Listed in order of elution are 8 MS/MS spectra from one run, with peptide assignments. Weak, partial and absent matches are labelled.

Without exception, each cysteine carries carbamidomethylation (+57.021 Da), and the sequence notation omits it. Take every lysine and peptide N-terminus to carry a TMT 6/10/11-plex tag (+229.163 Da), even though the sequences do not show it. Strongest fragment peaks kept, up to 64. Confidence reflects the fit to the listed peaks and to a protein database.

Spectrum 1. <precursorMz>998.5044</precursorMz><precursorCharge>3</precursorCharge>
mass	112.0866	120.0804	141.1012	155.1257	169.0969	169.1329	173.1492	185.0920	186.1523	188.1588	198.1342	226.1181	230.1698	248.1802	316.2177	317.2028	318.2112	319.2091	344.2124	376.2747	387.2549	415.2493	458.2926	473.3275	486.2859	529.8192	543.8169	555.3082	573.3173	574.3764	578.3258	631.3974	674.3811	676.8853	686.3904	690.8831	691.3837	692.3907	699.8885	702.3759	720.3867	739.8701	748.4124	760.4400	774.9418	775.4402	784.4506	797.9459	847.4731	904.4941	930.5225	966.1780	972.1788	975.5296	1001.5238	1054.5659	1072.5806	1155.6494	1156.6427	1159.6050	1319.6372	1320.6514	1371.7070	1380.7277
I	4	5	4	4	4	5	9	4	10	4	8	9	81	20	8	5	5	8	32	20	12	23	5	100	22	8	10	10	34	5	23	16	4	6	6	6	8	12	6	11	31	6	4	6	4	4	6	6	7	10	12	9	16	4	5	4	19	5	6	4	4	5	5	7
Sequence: NAASFPLRS[+79.9663]PQPVCSPAGSEGTPK
Confidence: probable, 85%
Competing matches: NAASFPLRSPQPVCS[+79.9663]PAGSEGTPK (unlikely, 10%)
Calculated monoisotopic mass: 2992.4884 Da
Precursor error: +1.0 ppm
Explained intensity: 77%
Source protein: Nipped-B-like protein (NIPBL, Q6KC79)
Peaks accounted for for the first candidate: 112.0866: imm R-NH3 | 120.0804: imm F | 141.1012: PA-CO internal | 169.0969: PA internal | 185.0920: SP internal | 226.1181: PQ internal | 230.1698: whole tag | 316.2177: a1 | 344.2124: b1 | 376.2747: y1 | 387.2549: a2 | 415.2493: b2 | 458.2926: a3 | 473.3275: y2 | 486.2859: b3 | 543.8169: b8++ | 555.3082: b4-H2O | 573.3173: b4 | 574.3764: y3 | 578.3258: b9-H3PO4++ | 631.3974: y4 | 690.8831: b11-H3PO4++ | 691.3837: b11-H3PO4++ 13C | 692.3907: a5 | 702.3759: b5-H2O | 720.3867: b5 | 739.8701: b11++ | 760.4400: y5 | 847.4731: y6 | 904.4941: y7 | 930.5225: b7 | 975.5296: y8 | 1054.5659: y9-H2O | 1072.5806: y9 | 1155.6494: b9-H3PO4 | 1156.6427: b9-H3PO4 13C | 1159.6050: y10 | 1319.6372: y11 | 1320.6514: y11 13C

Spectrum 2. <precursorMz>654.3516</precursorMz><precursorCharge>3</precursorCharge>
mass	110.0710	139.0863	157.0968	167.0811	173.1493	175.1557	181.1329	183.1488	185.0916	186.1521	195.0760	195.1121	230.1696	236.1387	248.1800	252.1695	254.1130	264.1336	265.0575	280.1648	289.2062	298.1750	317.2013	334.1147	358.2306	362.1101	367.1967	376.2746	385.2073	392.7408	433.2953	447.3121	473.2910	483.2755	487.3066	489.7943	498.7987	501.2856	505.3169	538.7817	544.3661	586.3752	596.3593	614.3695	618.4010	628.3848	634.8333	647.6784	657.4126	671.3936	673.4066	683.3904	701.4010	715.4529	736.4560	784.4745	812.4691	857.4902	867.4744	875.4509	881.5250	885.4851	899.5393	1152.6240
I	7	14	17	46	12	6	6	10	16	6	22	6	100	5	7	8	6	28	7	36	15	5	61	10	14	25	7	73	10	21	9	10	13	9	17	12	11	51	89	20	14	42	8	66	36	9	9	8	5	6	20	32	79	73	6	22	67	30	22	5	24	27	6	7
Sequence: SPSLSPSPPS[+79.9663]PLEK
Confidence: confident, 99%
Calculated monoisotopic mass: 1960.0324 Da
Precursor error: +0.3 ppm
Explained intensity: 78%
Source protein: Microtubule-associated protein 1B (MAP1B, P46821)
Peaks accounted for: 157.0968: PS-CO internal | 167.0811: PS-H2O internal | 185.0916: PS internal | 195.1121: PP internal | 230.1696: whole tag | 265.0575: PS[+79.9663] internal | 280.1648: PSL-H2O internal | 289.2062: a1 | 298.1750: PSL internal | 317.2013: b1 | 358.2306: y4++ | 362.1101: PPS[+79.9663] internal | 376.2746: y1 | 385.2073: PSLS internal | 392.7408: y5-H3PO4++ | 473.2910: a3 | 483.2755: b3-H2O | 487.3066: y2-H2O | 489.7943: y7-H3PO4++ | 501.2856: b3 | 505.3169: y2 | 538.7817: y7++ | 586.3752: a4 | 596.3593: b4-H2O | 614.3695: b4 | 618.4010: y3 | 673.4066: a5 | 683.3904: b5-H2O | 701.4010: b5 | 715.4529: y4 | 784.4745: y5-H3PO4 | 857.4902: a7 | 867.4744: b7-H2O | 881.5250: y6-H3PO4 | 885.4851: b7

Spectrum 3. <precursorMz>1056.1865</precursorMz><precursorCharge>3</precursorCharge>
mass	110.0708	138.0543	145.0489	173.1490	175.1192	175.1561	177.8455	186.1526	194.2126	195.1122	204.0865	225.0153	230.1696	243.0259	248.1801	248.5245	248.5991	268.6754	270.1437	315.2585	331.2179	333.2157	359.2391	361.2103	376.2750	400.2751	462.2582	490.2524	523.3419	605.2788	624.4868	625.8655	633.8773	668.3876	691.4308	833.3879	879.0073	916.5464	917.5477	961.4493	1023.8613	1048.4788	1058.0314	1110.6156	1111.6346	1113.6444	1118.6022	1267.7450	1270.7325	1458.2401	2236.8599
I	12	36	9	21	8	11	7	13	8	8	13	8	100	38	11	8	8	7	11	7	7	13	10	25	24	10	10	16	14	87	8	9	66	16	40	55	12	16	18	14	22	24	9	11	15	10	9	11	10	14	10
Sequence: MEDLDQSPLVSSSDS[+79.9663]PPRPQPAFK
Confidence: probable, 95%
Calculated monoisotopic mass: 3165.5459 Da
Precursor error: -2.6 ppm
Explained intensity: 58%
Source protein: Reticulon-4 (RTN4, Q9NQC3)
Peaks accounted for: 195.1122: PP internal | 230.1696: whole tag | 333.2157: a1 | 361.2103: b1 | 376.2750: y1 | 462.2582: a2 | 490.2524: b2 | 523.3419: y2 | 605.2788: b3 | 633.8773: y9++ | 668.3876: y10-H3PO4++ | 691.4308: y4 | 833.3879: b5 | 916.5464: y6 | 917.5477: y6 13C | 961.4493: b6 | 1048.4788: b7 | 1118.6022: y19-H3PO4++

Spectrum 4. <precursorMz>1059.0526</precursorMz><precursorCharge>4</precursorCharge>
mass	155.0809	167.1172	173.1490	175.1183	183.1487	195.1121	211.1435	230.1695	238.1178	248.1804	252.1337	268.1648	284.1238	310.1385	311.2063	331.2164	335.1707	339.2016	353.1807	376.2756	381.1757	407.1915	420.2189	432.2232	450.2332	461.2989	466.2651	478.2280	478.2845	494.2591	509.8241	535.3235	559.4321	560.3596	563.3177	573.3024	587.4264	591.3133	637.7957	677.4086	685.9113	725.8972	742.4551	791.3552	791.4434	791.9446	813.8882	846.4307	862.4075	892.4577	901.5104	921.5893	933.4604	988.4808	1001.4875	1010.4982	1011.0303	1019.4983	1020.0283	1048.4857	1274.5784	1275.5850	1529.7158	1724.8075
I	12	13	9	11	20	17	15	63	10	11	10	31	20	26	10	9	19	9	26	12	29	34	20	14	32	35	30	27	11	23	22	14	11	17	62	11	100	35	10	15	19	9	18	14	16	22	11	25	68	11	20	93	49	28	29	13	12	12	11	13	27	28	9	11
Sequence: KPPGT[+79.9663]PPPSALPLGAPPPDALPPGPTPEDSPSLETGSR
Confidence: probable, 90%
Calculated monoisotopic mass: 4232.1812 Da
Precursor error: +0.0 ppm
Explained intensity: 73%
Source protein: Golgi reassembly-stacking protein 1 (GORASP1, Q9BQQ3)
Peaks accounted for: 175.1183: y1 | 230.1695: whole tag | 252.1337: PPG internal | 268.1648: PLG internal | 284.1238: PDA internal | 310.1385: PPD internal | 339.2016: PLGA internal | 353.1807: PPSA internal | 381.1757: PPDA internal | 407.1915: PPPD internal | 420.2189: y4 | 450.2332: PPPSA internal | 461.2989: b5-H3PO4++ | 466.2651: PPSAL internal | 478.2280: PPPDA internal | 494.2591: PPDAL internal | 509.8241: b6-H3PO4++ | 559.4321: a1 | 563.3177: PPPSAL internal | 587.4264: b1 | 591.3133: PPPDAL internal | 637.7957: y12++ | 685.9113: b10-H3PO4++ | 725.8972: b10-H2O++ | 742.4551: b11-H3PO4++ | 791.4434: b11++ | 791.9446: b11++ 13C | 813.8882: y16++ | 846.4307: y8 | 862.4075: y17++ | 921.5893: b5-H3PO4 | 933.4604: y9 | 1048.4857: y10 | 1274.5784: y12 | 1275.5850: y12 13C | 1529.7158: y15

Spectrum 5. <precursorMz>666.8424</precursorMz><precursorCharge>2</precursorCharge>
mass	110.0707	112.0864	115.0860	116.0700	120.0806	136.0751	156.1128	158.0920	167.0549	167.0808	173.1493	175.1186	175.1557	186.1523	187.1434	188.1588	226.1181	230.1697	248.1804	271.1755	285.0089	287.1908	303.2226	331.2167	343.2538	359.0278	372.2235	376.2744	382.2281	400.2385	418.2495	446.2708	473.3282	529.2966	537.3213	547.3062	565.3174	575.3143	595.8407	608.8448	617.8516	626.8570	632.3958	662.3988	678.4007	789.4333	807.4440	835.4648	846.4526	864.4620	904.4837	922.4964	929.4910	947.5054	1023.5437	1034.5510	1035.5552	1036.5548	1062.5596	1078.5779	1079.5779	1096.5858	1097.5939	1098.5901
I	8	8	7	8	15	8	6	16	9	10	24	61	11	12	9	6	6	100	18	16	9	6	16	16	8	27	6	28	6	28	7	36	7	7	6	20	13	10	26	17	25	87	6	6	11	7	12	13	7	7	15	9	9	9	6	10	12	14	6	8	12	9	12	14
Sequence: TS[+79.9663]FLEGTLR
Confidence: probable, 90%
Competing matches: TSFLEGT[+79.9663]LR (unlikely, 5%)
Calculated monoisotopic mass: 1331.6689 Da
Precursor error: +1.0 ppm
Explained intensity: 43%
Source protein: Unconventional myosin-X (MYO10, Q9HD67)
Peaks accounted for for the first candidate: 112.0864: imm R-NH3 | 120.0806: imm F | 158.0920: y1-NH3 | 175.1186: y1 | 230.1697: whole tag | 271.1755: y2-NH3 | 303.2226: a1 | 331.2167: b1 | 372.2235: y3-NH3 | 400.2385: b2-H3PO4 | 446.2708: y4 | 547.3062: b3-H3PO4 | 575.3143: y5 | 617.8516: precursor-H3PO4++ | 789.4333: b5-H3PO4 | 835.4648: y7 | 846.4526: b6-H3PO4 | 904.4837: y8-H3PO4 | 947.5054: b7-H3PO4

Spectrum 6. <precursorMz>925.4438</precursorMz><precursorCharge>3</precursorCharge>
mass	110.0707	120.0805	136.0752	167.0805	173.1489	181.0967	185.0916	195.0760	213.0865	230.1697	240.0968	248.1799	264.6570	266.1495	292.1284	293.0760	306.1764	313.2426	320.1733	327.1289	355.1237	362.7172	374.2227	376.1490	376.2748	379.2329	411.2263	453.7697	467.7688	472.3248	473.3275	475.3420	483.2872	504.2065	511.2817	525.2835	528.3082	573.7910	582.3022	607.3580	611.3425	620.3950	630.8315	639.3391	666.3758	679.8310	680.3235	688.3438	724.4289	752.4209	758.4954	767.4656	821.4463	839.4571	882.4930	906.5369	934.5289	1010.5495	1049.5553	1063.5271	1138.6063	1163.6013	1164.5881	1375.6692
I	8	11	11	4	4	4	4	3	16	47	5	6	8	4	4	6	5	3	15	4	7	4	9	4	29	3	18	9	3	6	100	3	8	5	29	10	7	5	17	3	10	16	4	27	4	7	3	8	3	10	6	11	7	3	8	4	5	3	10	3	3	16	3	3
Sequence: GSHQIS[+79.9663]LDNPDYQQDFFPK
Confidence: confident, 99%
Calculated monoisotopic mass: 2773.3155 Da
Precursor error: -2.1 ppm
Explained intensity: 79%
Source protein: Epidermal growth factor receptor (EGFR, P00533)
Peaks accounted for: 110.0707: imm H | 120.0805: imm F | 136.0752: imm Y | 185.0916: PD-CO internal | 213.0865: PD internal | 230.1697: whole tag | 292.1284: YQ internal | 320.1733: b4++ | 327.1289: DNP internal | 374.2227: b2 | 376.1490: PDY internal | 376.2748: y1 | 411.2263: b6-H3PO4++ | 467.7688: b7-H3PO4++ | 473.3275: y2 | 483.2872: a3 | 504.2065: PDYQ internal | 511.2817: b3 | 525.2835: b8-H3PO4++ | 582.3022: b9-H3PO4++ | 611.3425: a4 | 620.3950: y3 | 630.8315: b10-H3PO4++ | 639.3391: b4 | 688.3438: b11-H3PO4++ | 724.4289: a5 | 752.4209: b5 | 767.4656: y4 | 821.4463: b6-H3PO4 | 882.4930: y5 | 934.5289: b7-H3PO4 | 1010.5495: y6 | 1049.5553: b8-H3PO4 | 1138.6063: y7 | 1163.6013: b9-H3PO4 | 1375.6692: b11-H3PO4

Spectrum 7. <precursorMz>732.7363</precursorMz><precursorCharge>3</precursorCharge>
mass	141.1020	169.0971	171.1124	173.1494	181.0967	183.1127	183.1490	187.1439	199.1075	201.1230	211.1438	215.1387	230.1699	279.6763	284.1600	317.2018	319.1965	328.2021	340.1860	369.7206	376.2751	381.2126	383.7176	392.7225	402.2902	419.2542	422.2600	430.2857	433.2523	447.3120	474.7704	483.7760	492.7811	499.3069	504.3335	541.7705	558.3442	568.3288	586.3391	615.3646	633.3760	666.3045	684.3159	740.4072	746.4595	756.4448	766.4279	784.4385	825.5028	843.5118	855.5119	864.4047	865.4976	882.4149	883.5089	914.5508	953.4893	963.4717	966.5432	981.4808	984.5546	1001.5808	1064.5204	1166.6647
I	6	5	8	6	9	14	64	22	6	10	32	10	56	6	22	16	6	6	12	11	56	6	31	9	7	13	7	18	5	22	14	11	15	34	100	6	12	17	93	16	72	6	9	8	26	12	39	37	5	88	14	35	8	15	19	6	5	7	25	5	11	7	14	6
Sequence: SLS[+79.9663]SPTVTLSAPLEGAK
Confidence: possible, 60%
Competing matches: SLSS[+79.9663]PTVTLSAPLEGAK (possible, 40%)
Source protein: E3 ubiquitin-protein ligase NEDD4-like (NEDD4L, Q96PU5)
Peaks accounted for for the first candidate: 141.1020: AP-CO internal | 169.0971: AP internal | 171.1124: PT-CO internal | 181.0967: PT-H2O internal | 183.1127: TV-H2O internal | 183.1490: PL-CO internal | 187.1439: TL-CO internal | 199.1075: PT internal | 201.1230: TV internal | 211.1438: PL internal | 215.1387: TL internal | 230.1699: whole tag | 317.2018: b1 | 340.1860: PLE internal | 376.2751: y1 | 402.2902: a2 | 422.2600: y6++ | 430.2857: b2 | 447.3120: y2 | 492.7811: y8-NH3++ | 499.3069: b3-H3PO4 | 504.3335: y3 | 586.3391: b4-H3PO4 | 615.3646: y4-H2O | 633.3760: y4 | 666.3045: b4-H2O | 684.3159: b4 | 746.4595: y5 | 784.4385: b6-H3PO4 | 825.5028: y6-H2O | 843.5118: y6 | 864.4047: b6-H2O | 882.4149: b6 | 883.5089: b7-H3PO4 | 914.5508: y7 | 953.4893: a7 | 963.4717: b7-H2O | 981.4808: b7 | 984.5546: b8-H3PO4 | 1001.5808: y8 | 1064.5204: b8-H2O

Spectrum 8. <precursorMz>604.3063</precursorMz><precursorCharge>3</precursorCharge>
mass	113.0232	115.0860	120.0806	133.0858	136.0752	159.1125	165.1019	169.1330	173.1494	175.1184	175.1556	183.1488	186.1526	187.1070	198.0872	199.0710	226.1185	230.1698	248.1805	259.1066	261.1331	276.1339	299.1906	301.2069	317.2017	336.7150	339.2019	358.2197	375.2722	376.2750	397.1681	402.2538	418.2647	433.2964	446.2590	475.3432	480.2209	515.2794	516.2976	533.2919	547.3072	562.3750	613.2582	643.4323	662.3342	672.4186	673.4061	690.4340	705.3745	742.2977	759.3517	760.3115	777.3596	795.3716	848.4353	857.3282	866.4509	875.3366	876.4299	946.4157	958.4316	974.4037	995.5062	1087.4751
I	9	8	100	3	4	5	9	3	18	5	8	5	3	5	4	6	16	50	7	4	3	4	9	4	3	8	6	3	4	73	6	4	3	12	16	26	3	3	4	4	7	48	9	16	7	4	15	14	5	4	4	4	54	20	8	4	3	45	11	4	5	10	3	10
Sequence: S[+79.9663]FSEDVFQSVK
Confidence: probable, 95%
Calculated monoisotopic mass: 1809.8956 Da
Precursor error: +0.8 ppm
Explained intensity: 68%
Source protein: A-kinase anchor protein 11 (AKAP11, Q9UKA4)
Peaks accounted for: 120.0806: imm F | 159.1125: SV-CO internal | 187.1070: SV internal | 230.1698: whole tag | 276.1339: FQ internal | 336.7150: y4-H2O++ | 376.2750: y1 | 397.1681: b1 | 446.2590: b2-H3PO4 | 475.3432: y2 | 533.2919: b3-H3PO4 | 562.3750: y3 | 613.2582: b3-H2O | 662.3342: b4-H3PO4 | 672.4186: y4-H2O | 673.4061: y4-NH3 | 690.4340: y4 | 742.2977: b4-H2O | 760.3115: b4 | 777.3596: b5-H3PO4 | 857.3282: b5-H2O | 875.3366: b5 | 876.4299: b6-H3PO4 | 946.4157: a6 | 974.4037: b6

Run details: Origin (species): Homo sapiens. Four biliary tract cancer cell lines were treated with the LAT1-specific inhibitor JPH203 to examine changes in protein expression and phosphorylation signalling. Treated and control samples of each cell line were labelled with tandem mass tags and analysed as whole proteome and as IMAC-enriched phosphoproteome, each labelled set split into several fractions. Conditions of this sample: strain: HuCCT1; material: biliary tract cancer cells; extract: IMAC phosphopeptide enrichment. The enzyme used for digestion was trypsin. The mass spectrometer used for acquisition was Q Exactive.